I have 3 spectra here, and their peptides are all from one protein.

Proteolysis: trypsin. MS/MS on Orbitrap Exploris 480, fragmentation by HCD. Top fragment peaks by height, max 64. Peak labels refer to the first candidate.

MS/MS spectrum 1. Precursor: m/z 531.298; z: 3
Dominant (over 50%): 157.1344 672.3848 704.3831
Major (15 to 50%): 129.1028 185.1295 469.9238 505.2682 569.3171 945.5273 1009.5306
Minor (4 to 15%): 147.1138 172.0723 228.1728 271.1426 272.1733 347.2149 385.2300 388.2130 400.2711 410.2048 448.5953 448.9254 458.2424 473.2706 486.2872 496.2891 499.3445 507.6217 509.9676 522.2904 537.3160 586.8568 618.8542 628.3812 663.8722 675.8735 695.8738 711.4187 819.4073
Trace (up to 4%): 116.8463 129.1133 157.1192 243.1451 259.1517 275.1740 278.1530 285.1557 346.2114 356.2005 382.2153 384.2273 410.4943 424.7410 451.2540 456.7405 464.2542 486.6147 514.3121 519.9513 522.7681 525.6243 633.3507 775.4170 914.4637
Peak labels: [(272.1733, "y2 +PR"), (400.2711, "y3 +K"), (628.3812, "y5 +EV"), (775.4170, "y6 +M(ox)"), (388.2130, "y6²⁺"), (456.7405, "y7²⁺ +H"), (1009.5306, "y8 +P"), (505.2682, "y8²⁺"), (569.3171, "y9²⁺ +K"), (618.8542, "y10²⁺ +V"), (675.8735, "y11²⁺ +N"), (704.3831, "y12²⁺ +G"), (469.9238, "y12³⁺"), (507.6217, "y13³⁺ +I"), (185.1295, "b2 +AI"), (711.4187, "y6-CH4SO"), (424.7410, "y7-CH4SO²⁺"), (945.5273, "y8-CH4SO"), (473.2706, "y8-CH4SO²⁺"), (537.3160, "y9-CH4SO²⁺"), (672.3848, "y12-CH4SO²⁺"), (695.8738, "y12-NH3²⁺"), (157.1344, "a2"), (509.9676, "precursor-CH4SO³⁺"), (525.6243, "precursor-NH3³⁺"), (172.0723, "internal GN"), (228.1728, "internal VK"), (271.1426, "internal GNV"), (285.1557, "internal IGN"), (384.2273, "internal IGNV"), (129.1133, "imm R")]
Proposed peptides:
1. AIGNVKPHM(ox)EVKPR [0.99]

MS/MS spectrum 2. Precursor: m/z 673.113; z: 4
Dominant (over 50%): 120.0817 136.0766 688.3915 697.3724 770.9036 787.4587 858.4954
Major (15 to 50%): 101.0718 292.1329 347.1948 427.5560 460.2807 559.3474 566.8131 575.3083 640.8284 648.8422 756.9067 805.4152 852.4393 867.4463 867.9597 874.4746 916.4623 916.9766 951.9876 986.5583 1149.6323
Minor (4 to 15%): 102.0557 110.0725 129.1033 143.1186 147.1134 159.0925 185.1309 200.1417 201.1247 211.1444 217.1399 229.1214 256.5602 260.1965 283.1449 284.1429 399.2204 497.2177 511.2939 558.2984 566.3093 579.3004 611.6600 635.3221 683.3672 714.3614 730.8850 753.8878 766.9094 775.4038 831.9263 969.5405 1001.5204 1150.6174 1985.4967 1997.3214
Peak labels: [(147.1134, "y1 +K"), (347.1948, "y3 +AE"), (460.2807, "y4 +L"), (559.3474, "y5 +V"), (688.3915, "y6 +E"), (787.4587, "y7 +V"), (858.4954, "y8 +A"), (986.5583, "y9 +Q"), (1149.6323, "y10 +Y"), (575.3083, "y10²⁺"), (648.8422, "y11²⁺ +F"), (497.2177, "b4"), (867.4463, "b8"), (640.8284, "b12²⁺"), (427.5560, "b12³⁺"), (697.3724, "b13²⁺ +L"), (770.9036, "b14²⁺ +F"), (852.4393, "b15²⁺ +Y"), (916.4623, "b16²⁺ +Q"), (951.9876, "b17²⁺ +A"), (1001.5204, "b18²⁺ +V"), (805.4152, "b22³⁺"), (129.1033, "y1-H2O"), (969.5405, "y9-NH3"), (566.3093, "y10-H2O²⁺"), (753.8878, "y13-NH3²⁺"), (217.1399, "a2"), (185.1309, "internal LA"), (201.1247, "internal VE-CO"), (229.1214, "internal VE"), (292.1329, "internal YQ"), (101.0718, "imm Q"), (102.0557, "imm E"), (110.0725, "imm H"), (120.0817, "imm F"), (136.0766, "imm Y")]
Proposed peptides:
1. LMHDGKKGVAENLFYQAVEVLAEK [0.99]

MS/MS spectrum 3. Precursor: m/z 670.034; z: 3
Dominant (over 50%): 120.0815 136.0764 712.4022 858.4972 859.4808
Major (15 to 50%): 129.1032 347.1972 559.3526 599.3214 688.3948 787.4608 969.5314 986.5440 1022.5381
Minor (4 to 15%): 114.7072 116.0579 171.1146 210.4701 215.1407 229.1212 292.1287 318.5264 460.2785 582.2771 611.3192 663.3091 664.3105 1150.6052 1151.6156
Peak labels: [(347.1972, "y3 +AEK"), (460.2785, "y4 +L"), (559.3526, "y5 +V"), (688.3948, "y6 +E"), (787.4608, "y7 +V"), (858.4972, "y8 +A"), (986.5440, "y9 +Q"), (599.3214, "b6"), (712.4022, "b7 +L"), (859.4808, "b8 +F"), (1022.5381, "b9 +Y"), (1150.6052, "b10 +Q"), (611.3192, "b11²⁺ +A"), (129.1032, "y1-H2O"), (969.5314, "y9-NH3"), (171.1146, "internal VA"), (229.1212, "internal VE"), (292.1287, "internal YQ"), (120.0815, "imm F"), (136.0764, "imm Y"), (1151.6156, "b10 iso1")]
Proposed peptides:
1. KGVAENLFYQAVEVLAEK [0.99]

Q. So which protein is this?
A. Small ribosomal subunit protein uS7 (rpsG, A0A4P6HMJ3, Solidesulfovibrio carbinolicus).

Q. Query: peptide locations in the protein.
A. LMHDGKKGVAENLFYQAVEVLAEK (30-53), KGVAENLFYQAVEVLAEK (36-53), AIGNVKPHMEVKPR (65-78).

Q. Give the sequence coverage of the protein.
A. 24%, that is 38 of 156 residues.